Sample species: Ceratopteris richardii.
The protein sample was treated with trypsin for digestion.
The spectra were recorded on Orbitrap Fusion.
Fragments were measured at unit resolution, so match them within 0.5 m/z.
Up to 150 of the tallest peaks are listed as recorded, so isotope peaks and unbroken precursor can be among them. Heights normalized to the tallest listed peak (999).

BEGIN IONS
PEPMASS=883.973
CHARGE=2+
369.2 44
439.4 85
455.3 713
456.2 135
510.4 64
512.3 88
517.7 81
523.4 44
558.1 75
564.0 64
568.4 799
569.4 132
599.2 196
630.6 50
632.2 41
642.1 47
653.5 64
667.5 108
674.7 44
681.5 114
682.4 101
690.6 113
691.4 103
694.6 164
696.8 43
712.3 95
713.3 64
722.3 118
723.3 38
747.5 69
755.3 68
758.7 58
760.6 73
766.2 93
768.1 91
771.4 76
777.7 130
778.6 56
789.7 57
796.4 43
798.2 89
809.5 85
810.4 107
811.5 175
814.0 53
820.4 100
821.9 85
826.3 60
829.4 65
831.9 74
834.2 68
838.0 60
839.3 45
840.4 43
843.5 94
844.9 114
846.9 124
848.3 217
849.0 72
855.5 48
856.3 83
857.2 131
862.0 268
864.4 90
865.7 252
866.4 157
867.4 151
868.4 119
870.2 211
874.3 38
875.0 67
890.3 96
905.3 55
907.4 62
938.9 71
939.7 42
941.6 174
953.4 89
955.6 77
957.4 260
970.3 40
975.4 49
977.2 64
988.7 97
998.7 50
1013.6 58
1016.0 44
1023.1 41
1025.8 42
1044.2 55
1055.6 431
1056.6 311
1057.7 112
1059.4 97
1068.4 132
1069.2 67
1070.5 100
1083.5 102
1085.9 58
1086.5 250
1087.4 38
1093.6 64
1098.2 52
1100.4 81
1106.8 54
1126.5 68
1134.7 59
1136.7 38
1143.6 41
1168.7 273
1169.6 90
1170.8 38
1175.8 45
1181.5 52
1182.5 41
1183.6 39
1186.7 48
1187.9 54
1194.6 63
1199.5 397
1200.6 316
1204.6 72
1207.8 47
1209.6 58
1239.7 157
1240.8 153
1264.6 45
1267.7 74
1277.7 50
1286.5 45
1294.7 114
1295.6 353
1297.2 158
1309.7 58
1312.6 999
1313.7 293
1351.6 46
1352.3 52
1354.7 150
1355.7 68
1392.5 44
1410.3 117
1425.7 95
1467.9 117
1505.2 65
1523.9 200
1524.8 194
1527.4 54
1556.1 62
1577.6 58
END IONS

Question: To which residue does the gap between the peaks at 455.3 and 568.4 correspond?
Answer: The gap amounts to 113.1; the matching residue is leucine or isoleucine (L/I) at residue mass 113.1.

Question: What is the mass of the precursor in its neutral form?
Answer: It is 1765.931 Da, since (m/z − 1.00728) × 2 gives that value.

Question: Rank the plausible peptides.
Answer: {"LVEADALNMEIIPNPK": "high"}

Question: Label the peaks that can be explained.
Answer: 455.3 is y4, 456.2 is y4 iso1, 510.4 is b5-H2O, 568.4 is y5, 569.4 is y5 iso1, 681.5 is y6, 712.3 is b7, 810.4 is y7, 941.6 is y8, 957.4 is b9, 1055.6 is y9, 1056.6 is y9 iso1, 1068.4 is b10-H2O, 1069.2 is b10-H2O iso1, 1086.5 is b10, 1087.4 is b10 iso1, 1168.7 is y10, 1169.6 is y10 iso1, 1181.5 is b11-H2O, 1182.5 is b11-H2O iso1, 1199.5 is b11, 1200.6 is b11 iso1, 1239.7 is y11, 1240.8 is y11 iso1, 1294.7 is b12-H2O, 1295.6 is b12-NH3, 1312.6 is b12, 1313.7 is b12 iso1, 1354.7 is y12, 1355.7 is y12 iso1, 1425.7 is y13, 1523.9 is b14, 1524.8 is b14 iso1

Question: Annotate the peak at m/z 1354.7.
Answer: m/z 1354.7 is assigned as y12, that is, the last 12 residues (DALNMEIIPNPK), charge 1+.

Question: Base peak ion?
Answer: m/z 1312.6, ion b12, the first 12 residues (LVEADALNMEII), charge 1+.

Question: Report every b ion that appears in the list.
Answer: b7, b9, b10, b11, b12 and b14.

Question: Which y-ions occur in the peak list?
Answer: y4, y5, y6, y7, y8, y9, y10, y11, y12 and y13.